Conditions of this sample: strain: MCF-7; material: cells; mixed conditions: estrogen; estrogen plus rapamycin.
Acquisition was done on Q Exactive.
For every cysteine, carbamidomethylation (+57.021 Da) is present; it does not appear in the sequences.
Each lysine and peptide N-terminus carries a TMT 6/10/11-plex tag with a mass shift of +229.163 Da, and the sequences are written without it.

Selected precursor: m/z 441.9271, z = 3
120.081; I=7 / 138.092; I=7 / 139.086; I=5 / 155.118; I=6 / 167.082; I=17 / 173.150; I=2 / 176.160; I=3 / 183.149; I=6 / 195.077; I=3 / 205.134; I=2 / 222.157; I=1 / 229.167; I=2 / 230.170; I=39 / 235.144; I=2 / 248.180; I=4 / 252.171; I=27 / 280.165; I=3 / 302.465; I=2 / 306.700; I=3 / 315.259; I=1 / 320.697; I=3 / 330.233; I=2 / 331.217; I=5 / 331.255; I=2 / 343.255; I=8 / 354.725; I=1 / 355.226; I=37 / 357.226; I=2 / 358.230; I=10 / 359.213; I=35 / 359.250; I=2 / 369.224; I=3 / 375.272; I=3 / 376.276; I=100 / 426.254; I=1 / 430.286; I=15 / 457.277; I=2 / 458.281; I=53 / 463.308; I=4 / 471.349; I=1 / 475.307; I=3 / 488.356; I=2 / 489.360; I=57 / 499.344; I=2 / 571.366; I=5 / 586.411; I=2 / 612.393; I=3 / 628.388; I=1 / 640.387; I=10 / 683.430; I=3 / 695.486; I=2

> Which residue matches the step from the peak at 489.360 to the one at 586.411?
Here the gap is 97.051, a match for proline (P) with its residue mass of 97.053.

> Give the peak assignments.
mz,ion
230.170,intact tag
331.217,a1
359.213,b1
359.250,y1-NH3
376.276,y1
430.286,a2
458.281,b2
471.349,y2-H2O
489.360,y2
571.366,b3
586.411,y3
640.387,b4-H3PO4

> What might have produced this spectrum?
EVLS(+79.97)PLK (confident, 99%)